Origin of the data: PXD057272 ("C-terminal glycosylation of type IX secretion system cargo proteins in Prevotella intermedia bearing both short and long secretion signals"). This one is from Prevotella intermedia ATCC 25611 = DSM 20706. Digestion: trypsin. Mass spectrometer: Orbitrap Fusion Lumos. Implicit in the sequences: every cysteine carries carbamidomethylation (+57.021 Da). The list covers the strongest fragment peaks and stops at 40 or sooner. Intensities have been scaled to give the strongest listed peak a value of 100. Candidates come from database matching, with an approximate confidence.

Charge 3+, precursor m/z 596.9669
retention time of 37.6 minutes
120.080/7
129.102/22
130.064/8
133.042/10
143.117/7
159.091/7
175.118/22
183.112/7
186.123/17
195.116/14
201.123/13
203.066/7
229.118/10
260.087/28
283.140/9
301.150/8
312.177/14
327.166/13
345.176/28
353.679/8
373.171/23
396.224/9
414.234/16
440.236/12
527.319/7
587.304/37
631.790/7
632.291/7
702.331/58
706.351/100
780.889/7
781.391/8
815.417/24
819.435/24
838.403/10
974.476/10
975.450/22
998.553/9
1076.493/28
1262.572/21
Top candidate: LDGKIWTCIDFQHR
ID confidence: secure
Elemental formula: C80H121N23O22S
Calculated mass: 1787.8777 Da
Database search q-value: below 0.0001
From protein: Elongation factor P (efp, A0A2A6EID5)
Neutral mass: 1787.879 Da
Residues whose order the peaks leave open: G3-K4
Ion assignments: [(120.080, "Imm-F"), (133.042, "Imm-C(cam)"), (159.091, "Imm-W"), (175.118, "y1"), (186.123, "GK internal"), (201.123, "a2"), (229.118, "b2"), (301.150, "DGK internal"), (312.177, "y2"), (396.224, "b4-H2O"), (414.234, "b4"), (440.236, "y3"), (527.319, "b5"), (587.304, "y4"), (631.790, "y9^2+"), (632.291, "y9^2+ isotope"), (702.331, "y5"), (780.889, "y12^2+"), (781.391, "y12^2+ isotope"), (815.417, "y6"), (838.403, "y13^2+"), (974.476, "b8"), (975.450, "y7"), (1076.493, "y8"), (1262.572, "y9")]
Further peaks fit a co-eluting peptide: SDGIIPASEFR (2+, m/z 596.30): b2 203.066, b3 260.087, b4 373.171, y6 706.351, y7 819.435